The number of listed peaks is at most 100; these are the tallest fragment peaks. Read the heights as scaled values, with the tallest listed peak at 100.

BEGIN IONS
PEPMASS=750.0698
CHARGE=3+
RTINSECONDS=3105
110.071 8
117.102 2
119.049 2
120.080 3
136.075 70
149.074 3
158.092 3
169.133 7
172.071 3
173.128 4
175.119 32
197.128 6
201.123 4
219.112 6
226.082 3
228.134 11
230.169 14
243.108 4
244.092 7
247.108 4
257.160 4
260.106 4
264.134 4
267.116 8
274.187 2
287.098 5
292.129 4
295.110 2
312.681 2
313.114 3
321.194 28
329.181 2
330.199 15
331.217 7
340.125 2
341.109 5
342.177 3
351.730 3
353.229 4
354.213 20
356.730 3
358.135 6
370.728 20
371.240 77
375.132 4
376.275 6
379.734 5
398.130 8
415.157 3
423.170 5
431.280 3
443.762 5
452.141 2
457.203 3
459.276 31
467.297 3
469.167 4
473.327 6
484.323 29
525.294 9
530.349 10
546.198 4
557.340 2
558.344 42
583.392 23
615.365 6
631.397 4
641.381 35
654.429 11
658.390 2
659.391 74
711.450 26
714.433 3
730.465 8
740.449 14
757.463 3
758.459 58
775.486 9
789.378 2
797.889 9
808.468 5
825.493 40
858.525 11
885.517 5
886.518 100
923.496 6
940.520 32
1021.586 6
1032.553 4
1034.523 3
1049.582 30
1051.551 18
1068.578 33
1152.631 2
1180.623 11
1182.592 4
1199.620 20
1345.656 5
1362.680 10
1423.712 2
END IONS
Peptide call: (tmt)-TQVTVQYMQDNGAVIPVR
Assignment confidence: confident, 99%
Elemental formula: C95[13C]4H163N26[15N]O30S; Explained intensity: 83%; Cleavages seen: 17 of 17; Precursor neutral mass: 2247.188 Da
Explained peaks:
mz,ion
136.075,immonium Y
158.092,y(1)-NH3
169.133,int PV-CO
172.071,int NG
173.128,int VT-CO
175.119,y(1)
197.128,int PV
201.123,int VT
228.134,int QV
230.169,cleaved tag
243.108,int NGA
244.092,int QD
257.160,y(2)-NH3
260.106,int MQ
264.134,int QY-CO
267.116,int YM-CO
274.187,y(2)
287.098,int DNG
292.129,int QY
295.110,int YM
329.181,int QVT
331.217,b(1)
342.177,int NGAV
353.229,y(3)-H2O
354.213,y(3)-NH3
358.135,int QDN
371.240,y(3)
375.132,int MQD
415.157,int QDNG
423.170,int QYM
431.280,a(2)
459.276,b(2)
467.297,y(4)-NH3
484.323,y(4)
530.349,a(3)
558.344,b(3)
583.392,y(5)
631.397,a(4)
641.381,b(4)-H2O
654.429,y(6)
659.391,b(4)
711.450,y(7)
730.465,a(5)
740.449,b(5)-H2O
758.459,b(5)
808.468,y(8)-NH3
825.493,y(8)
858.525,a(6)
886.518,b(6)
923.496,y(9)-NH3
940.520,y(9)
1021.586,a(7)
1032.553,b(7)-NH3
1049.582,b(7)
1051.551,y(10)-NH3
1068.578,y(10)
1152.631,a(8)
1180.623,b(8)
1182.592,y(11)-NH3
1199.620,y(11)
1345.656,y(12)-NH3
1362.680,y(12)
1423.712,b(10)

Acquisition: The sample was obtained from Mus musculus. The proteins were cleaved with trypsin. Acquired on Orbitrap Exploris 240 with HCD.